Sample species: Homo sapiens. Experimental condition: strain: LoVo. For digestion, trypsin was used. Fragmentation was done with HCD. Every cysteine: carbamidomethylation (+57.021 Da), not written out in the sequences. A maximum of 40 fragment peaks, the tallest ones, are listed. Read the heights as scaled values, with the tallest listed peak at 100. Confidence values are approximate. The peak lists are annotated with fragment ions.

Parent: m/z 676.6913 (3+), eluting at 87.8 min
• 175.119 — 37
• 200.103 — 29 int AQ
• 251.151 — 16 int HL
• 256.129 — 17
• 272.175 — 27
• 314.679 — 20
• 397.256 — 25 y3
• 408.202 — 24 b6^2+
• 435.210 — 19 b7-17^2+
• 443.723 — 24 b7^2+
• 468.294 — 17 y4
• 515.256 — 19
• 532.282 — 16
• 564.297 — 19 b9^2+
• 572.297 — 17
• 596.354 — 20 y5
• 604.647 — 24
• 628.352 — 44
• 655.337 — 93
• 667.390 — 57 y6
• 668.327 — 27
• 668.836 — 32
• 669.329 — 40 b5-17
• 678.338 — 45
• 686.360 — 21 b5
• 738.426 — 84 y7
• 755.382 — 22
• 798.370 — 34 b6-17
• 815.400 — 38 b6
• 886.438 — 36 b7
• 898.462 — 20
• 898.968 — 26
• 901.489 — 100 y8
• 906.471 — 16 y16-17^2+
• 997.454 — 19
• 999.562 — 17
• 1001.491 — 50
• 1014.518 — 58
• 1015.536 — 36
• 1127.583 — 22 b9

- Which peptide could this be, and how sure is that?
  [+43.0058]-RQETKEAQLYAAQAHLK (confidence 98%)